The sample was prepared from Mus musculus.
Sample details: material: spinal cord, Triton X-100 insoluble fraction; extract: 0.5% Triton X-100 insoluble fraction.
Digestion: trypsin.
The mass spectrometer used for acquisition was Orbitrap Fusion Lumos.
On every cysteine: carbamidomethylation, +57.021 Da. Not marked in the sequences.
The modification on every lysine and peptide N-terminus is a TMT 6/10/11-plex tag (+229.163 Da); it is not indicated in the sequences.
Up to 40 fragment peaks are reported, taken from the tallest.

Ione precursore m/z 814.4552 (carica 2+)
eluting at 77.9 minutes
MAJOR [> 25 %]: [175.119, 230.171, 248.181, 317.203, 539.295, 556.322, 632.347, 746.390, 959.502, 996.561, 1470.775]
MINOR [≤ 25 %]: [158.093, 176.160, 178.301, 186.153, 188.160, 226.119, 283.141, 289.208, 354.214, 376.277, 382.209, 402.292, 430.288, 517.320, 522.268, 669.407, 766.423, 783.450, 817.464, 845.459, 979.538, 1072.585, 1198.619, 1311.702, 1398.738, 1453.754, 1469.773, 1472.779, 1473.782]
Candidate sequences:
- SLSDNVNLPQGVR 0.99
Modified residues: only the fixed ones
Theoretical neutral mass: 1626.8892 Da
Precursor error: +4.1 ppm
Explained intensity: 76%
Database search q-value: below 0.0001
Protein's organism: Mus musculus
Measured neutral mass: 1626.896 Da
Ions assigned:
ion	m/z
y1-NH3	158.09
y1	175.12
int PQ	226.12
intact tag	230.17
int PQG	283.14
a1	289.21
b1	317.20
int PQGV	382.21
a2	402.29
b2	430.29
b3	517.32
y5-NH3	539.30
y5	556.32
b4	632.35
y6	669.41
b5	746.39
y7-NH3	766.42
y7	783.45
a6	817.46
b6	845.46
b7	959.50
y9-NH3	979.54
y9	996.56
b8	1072.59
y11	1198.62
y12	1311.70